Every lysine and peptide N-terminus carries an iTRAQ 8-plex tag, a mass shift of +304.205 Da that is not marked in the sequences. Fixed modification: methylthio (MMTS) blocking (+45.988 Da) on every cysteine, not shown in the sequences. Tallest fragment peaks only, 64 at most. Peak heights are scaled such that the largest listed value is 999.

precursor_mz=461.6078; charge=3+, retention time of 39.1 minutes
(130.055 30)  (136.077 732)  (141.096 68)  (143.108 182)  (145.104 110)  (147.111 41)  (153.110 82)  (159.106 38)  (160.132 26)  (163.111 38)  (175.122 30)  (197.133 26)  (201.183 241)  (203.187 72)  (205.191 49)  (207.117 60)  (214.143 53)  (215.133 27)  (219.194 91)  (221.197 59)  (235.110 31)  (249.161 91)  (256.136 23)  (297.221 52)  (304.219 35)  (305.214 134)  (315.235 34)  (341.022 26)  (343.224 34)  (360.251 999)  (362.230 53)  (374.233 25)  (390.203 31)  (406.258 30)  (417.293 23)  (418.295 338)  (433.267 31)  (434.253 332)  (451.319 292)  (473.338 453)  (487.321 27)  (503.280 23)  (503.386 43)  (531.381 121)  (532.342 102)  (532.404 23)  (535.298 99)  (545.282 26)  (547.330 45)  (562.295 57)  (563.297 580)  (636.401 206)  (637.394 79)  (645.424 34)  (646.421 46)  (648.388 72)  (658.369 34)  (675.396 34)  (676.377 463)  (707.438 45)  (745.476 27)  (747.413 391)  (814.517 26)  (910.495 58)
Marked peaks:
305.21: intact tag
406.26: a1
434.25: b1
451.32: y1
535.30: a2
545.28: b2-18
563.30: b2
636.40: y3
648.39: a3
658.37: b3-18
676.38: b3
707.44: y4
747.41: b4
Match: EELAGQK [0.95]
Molecular formula: C46[13C]14H103N15[15N]2O19 | Theoretical neutral mass: 1381.8027 Da | Precursor error: -0.8 ppm | Bond coverage: 5 of 6 | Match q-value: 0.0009 | Taxon: Homo sapiens

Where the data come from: Species sampled: Homo sapiens. Sample conditions: strain: Calu-3; material: cells. enzyme=trypsin. The spectra were recorded on TripleTOF 5600.